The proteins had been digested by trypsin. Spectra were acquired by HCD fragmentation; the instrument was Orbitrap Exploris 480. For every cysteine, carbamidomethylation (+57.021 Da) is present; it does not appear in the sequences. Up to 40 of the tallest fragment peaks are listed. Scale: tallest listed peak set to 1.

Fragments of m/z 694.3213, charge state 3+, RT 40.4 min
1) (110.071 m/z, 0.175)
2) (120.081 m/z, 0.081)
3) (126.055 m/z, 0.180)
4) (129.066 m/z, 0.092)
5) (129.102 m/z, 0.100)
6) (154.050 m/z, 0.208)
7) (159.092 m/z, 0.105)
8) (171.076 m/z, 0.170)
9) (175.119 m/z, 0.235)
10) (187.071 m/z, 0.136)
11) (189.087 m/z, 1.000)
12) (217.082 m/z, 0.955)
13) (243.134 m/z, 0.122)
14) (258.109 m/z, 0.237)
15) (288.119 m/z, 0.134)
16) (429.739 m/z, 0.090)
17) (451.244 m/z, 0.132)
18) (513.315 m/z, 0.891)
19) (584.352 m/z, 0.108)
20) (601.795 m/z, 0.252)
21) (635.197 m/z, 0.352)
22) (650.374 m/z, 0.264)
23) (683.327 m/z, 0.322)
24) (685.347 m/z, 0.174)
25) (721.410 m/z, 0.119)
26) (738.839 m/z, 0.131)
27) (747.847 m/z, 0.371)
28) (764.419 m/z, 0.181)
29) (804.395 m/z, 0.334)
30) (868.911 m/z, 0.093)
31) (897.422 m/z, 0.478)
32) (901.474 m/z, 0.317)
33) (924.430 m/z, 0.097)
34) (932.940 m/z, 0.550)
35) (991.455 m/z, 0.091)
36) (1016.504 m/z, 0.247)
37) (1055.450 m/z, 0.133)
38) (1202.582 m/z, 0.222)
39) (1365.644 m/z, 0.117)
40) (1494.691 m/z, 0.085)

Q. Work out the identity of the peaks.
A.
175.119 → y1 +R
513.315 → y4 +PQI
650.374 → y5 +H
764.419 → y6 +N
901.474 → y7 +H
451.244 → y7++
1016.504 → y8 +D
1202.582 → y9 +W
601.795 → y9++
1365.644 → y10 +Y
683.327 → y10++
1494.691 → y11 +E
747.847 → y11++
804.395 → y12++ +I
868.911 → y13++ +Q(+0.98)
897.422 → y14++ +G
932.940 → y15++ +A
217.082 → b2 +SE
288.119 → b3 +A
738.839 → y11-H2O++
924.430 → y15-NH3++
189.087 → a2
129.066 → internal AG
187.071 → internal GQ(+0.98)
243.134 → internal Q(+0.98)I
258.109 → internal EAG
110.071 → immonium H
159.092 → immonium W

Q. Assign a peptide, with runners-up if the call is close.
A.
  SEAGQ(+0.98)IEYWDHNHPQIR: almost certain, 99%

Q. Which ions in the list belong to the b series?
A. b2 and b3.

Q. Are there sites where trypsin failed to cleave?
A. It has none.

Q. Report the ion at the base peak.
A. The m/z 189.087 peak is a2, meaning the first 2 residues (SE), charge 1+, minus CO.

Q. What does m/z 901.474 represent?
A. At m/z 901.474: y7, corresponding to the last 7 residues (HNHPQIR), charge 1+.